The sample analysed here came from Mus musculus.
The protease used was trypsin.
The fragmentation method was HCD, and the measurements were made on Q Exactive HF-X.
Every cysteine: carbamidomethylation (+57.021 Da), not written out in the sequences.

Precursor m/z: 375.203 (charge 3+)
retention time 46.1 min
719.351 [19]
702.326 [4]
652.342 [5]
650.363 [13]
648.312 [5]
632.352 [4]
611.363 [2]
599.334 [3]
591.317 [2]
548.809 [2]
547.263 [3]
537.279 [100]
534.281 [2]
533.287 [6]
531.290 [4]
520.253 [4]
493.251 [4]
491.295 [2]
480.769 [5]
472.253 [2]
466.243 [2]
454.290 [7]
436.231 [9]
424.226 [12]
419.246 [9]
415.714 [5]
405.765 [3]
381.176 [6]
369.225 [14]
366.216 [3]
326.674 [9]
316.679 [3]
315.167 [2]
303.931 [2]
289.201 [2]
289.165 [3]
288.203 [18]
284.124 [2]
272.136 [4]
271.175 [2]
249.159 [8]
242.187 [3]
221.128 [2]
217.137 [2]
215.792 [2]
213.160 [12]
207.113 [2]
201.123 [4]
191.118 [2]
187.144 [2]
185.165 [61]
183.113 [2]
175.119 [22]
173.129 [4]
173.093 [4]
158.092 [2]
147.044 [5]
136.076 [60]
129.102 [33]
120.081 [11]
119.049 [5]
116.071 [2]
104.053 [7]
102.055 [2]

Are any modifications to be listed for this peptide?
Negative.

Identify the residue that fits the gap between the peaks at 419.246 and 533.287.
They sit 114.041 apart, and that matches asparagine (N) (residue mass 114.043).

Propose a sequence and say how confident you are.
YLKADNMIR
Conf.: 99%
Alternative assignments: n/a

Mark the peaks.
104.053 M immonium; 136.076 Y immonium; 158.092 y1-NH3; 175.119 y1; 249.159 a2; 271.175 y2-NH3; 288.203 y2; 315.167 int KAD; 415.714 y7-NH3^2+; 419.246 y3; 424.226 y7^2+; 466.243 b8-H2O^2+; 472.253 y8-NH3^2+; 480.769 y8^2+; 533.287 y4; 591.317 b5; 648.312 y5; 702.326 y6-NH3; 719.351 y6